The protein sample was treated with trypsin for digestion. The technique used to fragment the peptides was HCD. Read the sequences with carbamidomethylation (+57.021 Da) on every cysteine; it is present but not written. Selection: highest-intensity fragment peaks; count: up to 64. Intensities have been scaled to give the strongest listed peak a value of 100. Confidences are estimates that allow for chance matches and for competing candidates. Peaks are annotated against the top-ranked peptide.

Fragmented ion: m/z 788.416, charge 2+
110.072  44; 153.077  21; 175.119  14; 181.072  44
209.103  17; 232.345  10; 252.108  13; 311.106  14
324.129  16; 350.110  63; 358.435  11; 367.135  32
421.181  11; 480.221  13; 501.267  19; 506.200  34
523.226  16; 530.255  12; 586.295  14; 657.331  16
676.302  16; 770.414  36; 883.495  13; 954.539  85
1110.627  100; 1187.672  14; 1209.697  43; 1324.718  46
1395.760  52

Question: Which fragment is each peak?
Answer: [(175.119, "y1 +R"), (586.295, "y5"), (657.331, "y6 +A"), (770.414, "y7 +L"), (883.495, "y8 +L"), (954.539, "y9 +A"), (1110.627, "y11 +GV"), (1209.697, "y12 +V"), (1324.718, "y13 +D"), (1395.760, "y14 +A"), (181.072, "b1 +[Carbamyl]-H"), (252.108, "b2 +A"), (367.135, "b3 +D"), (523.226, "b5 +VG"), (153.077, "a1"), (110.072, "imm H")]

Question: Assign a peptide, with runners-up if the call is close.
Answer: [Carbamyl]-HADVGVALLANAPER
Estimated probability: 0.90

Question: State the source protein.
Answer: Endoplasmic reticulum transmembrane helix translocase (Atp13a1, Q9EPE9), residues 871 to 885 (shared; other genes: 1).

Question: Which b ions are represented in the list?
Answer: b1, b2, b3 and b5.

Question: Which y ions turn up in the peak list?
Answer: y1, y5, y6, y7, y8, y9, y11, y12, y13 and y14.